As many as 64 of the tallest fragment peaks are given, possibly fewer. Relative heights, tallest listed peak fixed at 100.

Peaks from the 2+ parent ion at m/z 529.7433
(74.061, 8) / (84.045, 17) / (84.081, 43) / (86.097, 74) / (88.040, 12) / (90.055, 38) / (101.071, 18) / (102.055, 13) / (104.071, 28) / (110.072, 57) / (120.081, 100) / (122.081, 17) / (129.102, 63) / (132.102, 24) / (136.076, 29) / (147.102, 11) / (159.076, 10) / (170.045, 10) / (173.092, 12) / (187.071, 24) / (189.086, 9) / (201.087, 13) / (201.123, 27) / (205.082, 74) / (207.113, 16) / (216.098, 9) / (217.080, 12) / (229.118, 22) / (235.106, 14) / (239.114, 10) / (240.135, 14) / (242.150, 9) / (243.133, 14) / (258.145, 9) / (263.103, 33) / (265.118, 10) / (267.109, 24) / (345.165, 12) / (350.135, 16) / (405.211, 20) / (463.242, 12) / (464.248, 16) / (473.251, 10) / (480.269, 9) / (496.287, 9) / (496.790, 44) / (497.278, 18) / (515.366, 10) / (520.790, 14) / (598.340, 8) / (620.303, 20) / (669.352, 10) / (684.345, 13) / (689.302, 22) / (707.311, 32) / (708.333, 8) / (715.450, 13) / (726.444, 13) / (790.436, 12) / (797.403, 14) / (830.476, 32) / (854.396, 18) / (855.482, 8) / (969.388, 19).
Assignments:
90.055: y1 +A
205.082: y2 +D
258.145: b2 +KE
405.211: b3 +F
620.303: b5 +SQ
854.396: b7 +SF
187.071: y2-H2O
240.135: b2-H2O
345.165: b6-H2O++
350.135: SFD internal
84.045: immonium E-H2O
84.081: immonium K-NH3
88.040: immonium D
101.071: immonium Q
102.055: immonium E
120.081: immonium F
Top hit: KEFSQSFDA, probability 99%
Modifications: none | Formula: C47H67N11O17 | Theoretical neutral mass: 1057.4716 Da | Protein: Ubiquitin carboxyl-terminal hydrolase isozyme L5 (UCHL5, Q9Y5K5) | Taxon: Homo sapiens | Neutral mass: 1057.472 Da | Order not fixed by the main ion series: K1-E2, S4-Q5, S6-F7

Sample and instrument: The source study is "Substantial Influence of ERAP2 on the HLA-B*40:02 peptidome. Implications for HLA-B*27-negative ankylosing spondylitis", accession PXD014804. Sampled organism(s): Homo sapiens. Digestion: none; peptides measured without protease treatment. How were the spectra acquired? On Q Exactive, using HCD.